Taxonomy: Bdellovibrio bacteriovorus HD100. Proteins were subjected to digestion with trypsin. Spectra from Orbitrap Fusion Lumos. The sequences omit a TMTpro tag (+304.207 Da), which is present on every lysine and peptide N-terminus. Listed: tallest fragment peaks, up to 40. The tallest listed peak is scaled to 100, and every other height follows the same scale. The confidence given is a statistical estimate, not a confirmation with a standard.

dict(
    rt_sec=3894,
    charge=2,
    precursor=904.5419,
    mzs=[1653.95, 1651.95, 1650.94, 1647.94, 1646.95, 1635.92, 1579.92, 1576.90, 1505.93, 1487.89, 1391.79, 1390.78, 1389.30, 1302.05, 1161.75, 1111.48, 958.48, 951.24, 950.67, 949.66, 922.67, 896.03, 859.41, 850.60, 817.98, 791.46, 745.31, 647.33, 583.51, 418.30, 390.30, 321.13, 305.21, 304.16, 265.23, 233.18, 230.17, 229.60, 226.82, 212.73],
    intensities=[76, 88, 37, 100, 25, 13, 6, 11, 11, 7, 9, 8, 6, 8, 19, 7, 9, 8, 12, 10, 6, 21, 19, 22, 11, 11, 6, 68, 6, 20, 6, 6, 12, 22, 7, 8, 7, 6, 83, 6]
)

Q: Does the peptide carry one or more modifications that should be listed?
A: No, none.

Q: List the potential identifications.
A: LKVPDLTEER
Confidence: 99%

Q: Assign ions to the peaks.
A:
- y2, 304.16
- tag ion, 305.21
- a1, 390.30
- b1, 418.30
- y5, 647.33
- b2, 850.60
- y7, 859.41
- parent-NH3++, 896.03
- b3, 949.66
- y8, 958.48
- b5, 1161.75
- y9, 1390.78
- y9 isotope, 1391.79
- b8-NH3, 1487.89

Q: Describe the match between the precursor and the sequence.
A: Calculated m/z: 904.5423; error: -0.4 ppm.

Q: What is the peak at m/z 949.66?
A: Identity of m/z 949.66: b3 - the first 3 residues (LKV), charge 1+.

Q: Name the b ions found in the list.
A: b1, b2, b3 and b5.

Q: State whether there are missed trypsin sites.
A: After K2; 1 in total.